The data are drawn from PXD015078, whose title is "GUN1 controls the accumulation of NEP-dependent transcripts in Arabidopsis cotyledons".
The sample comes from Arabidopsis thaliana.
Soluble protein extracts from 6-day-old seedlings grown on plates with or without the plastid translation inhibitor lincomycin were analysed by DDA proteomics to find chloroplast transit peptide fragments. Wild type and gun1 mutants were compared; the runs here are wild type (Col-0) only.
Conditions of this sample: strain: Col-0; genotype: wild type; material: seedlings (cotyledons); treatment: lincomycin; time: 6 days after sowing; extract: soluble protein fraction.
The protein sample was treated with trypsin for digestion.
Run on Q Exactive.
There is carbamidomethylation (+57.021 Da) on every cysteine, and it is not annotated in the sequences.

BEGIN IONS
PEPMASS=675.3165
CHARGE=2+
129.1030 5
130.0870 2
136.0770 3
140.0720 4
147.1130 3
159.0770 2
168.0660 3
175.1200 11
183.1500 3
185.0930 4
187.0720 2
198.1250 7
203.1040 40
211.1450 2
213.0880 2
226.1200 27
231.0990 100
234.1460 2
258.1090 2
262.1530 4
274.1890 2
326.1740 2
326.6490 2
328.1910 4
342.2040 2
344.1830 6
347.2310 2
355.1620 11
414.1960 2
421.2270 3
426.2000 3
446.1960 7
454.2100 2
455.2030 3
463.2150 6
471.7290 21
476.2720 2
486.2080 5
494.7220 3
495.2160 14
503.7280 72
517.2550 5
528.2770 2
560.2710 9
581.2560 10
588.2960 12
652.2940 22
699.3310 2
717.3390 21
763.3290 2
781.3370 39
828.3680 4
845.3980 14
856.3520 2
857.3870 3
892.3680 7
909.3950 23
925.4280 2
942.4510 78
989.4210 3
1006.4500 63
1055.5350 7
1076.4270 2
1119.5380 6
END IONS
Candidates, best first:
#1 TELPQEACM(ox)VR	confident, 99%
Precursor mass error: +5.1 ppm
Matched intensity: 90%
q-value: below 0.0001
Fragment matches: y1 +R 175.1200, y2 +V 274.1890, y3 +M(ox) 421.2270, y4 +C 581.2560, y5 +A 652.2940, y5²⁺ 326.6490, y6 +E 781.3370, y7 +Q 909.3950, y7²⁺ 455.2030, y8 +P 1006.4500, y8²⁺ 503.7280, y9 +L 1119.5380, y9²⁺ 560.2710, b2 +TE 231.0990, b3 +L 344.1830, y4-CH4SO 517.2550, y5-CH4SO 588.2960, y6-CH4SO 717.3390, y6-H2O 763.3290, y7-CH4SO 845.3980, y7-NH3 892.3680, y7-H2O²⁺ 446.1960, y8-CH4SO 942.4510, y8-NH3 989.4210, y8-CH4SO²⁺ 471.7290, y8-H2O²⁺ 494.7220, y8-NH3²⁺ 495.2160, y9-CH4SO 1055.5350, b2-H2O 213.0880, b3-H2O 326.1740, a2 203.1040, int(LP-CO) 183.1500, int(PQ-CO) 198.1250, int(LP) 211.1450, int(PQ) 226.1200, int(QE) 258.1090, int(PQE) 355.1620, int(PQEA) 426.2000